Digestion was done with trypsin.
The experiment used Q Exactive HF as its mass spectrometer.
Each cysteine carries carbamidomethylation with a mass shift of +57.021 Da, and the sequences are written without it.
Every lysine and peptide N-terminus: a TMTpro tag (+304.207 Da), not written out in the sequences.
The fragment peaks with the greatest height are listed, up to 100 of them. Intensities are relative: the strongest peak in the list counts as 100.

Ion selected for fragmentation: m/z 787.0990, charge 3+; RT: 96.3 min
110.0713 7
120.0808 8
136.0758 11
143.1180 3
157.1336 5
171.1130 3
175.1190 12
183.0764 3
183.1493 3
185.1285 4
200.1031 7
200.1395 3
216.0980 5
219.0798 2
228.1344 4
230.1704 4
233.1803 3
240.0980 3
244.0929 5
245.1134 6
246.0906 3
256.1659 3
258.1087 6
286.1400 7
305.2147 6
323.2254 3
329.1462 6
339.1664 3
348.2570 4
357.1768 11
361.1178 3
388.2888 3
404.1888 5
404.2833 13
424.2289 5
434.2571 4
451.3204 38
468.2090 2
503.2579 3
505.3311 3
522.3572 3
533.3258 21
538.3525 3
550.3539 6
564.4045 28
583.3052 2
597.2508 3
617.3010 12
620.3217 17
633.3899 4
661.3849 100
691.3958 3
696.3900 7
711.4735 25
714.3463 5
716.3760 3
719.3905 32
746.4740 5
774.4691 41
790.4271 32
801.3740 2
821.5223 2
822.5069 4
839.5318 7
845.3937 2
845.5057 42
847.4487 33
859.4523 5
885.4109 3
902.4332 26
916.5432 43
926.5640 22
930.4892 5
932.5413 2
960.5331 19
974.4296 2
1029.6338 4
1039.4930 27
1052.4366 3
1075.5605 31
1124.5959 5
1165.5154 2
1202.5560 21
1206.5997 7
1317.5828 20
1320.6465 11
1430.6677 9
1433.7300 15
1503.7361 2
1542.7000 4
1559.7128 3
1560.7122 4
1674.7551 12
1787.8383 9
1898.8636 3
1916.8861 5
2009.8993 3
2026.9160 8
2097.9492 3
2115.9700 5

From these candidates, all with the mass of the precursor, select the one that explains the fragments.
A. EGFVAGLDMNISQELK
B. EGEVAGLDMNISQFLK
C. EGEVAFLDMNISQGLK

Answer B: EGEVAGLDMNISQFLK. Ion types: b and y; matched: 3 for A, 15 for B and 6 for C.

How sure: 99%
Peak assignments:
  451.3204 y1
  564.4045 y2
  711.4735 y3
  839.5318 y4
  926.5640 y5
  434.2571 b1
  620.3217 b3
  719.3905 b4
  790.4271 b5
  847.4487 b6
  960.5331 b7
  1075.5605 b8
  1206.5997 b9
  1320.6465 b10
  1433.7300 b11
  821.5223 y4-18
  822.5069 y4-17
  1503.7361 b12-17
  691.3958 a4
  932.5413 a7
  228.1344 internal VAG
  286.1400 internal GEV
  357.1768 internal GEVA
  361.1178 internal DMN
  120.0808 immonium F
  305.2147 cleaved tag